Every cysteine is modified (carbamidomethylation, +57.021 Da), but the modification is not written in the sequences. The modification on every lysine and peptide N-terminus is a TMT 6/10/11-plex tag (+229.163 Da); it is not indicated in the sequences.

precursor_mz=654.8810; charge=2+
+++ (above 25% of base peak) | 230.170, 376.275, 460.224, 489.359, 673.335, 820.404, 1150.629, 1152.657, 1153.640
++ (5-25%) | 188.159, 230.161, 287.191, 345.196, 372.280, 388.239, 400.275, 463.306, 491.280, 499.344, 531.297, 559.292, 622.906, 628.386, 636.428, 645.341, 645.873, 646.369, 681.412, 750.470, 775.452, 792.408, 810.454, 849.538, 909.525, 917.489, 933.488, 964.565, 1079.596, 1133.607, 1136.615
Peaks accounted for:
- tag ion, 230.170
- b1, 345.196
- y1, 376.275
- b2, 460.224
- y2, 489.359
- a3, 531.297
- b3, 559.292
- y3, 636.428
- a4, 645.341
- precursor-18^2, 645.873
- precursor-17^2, 646.369
- b4, 673.335
- y4, 750.470
- a5, 792.408
- b5, 820.404
- y5, 849.538
- b6, 933.488
- y6, 964.565
Peptide call: DDVNFLK, 99%
Elemental formula: C54[13C]8H99N11[15N]2O17 | Mass error: -1.3 ppm | Matched intensity: 63% | Bonds covered: 6 of 6 | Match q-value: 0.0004 | Measured neutral mass: 1307.747 Da | Order taken from the database: none

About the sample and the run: Protease used: trypsin. Data acquired on Orbitrap Fusion Lumos.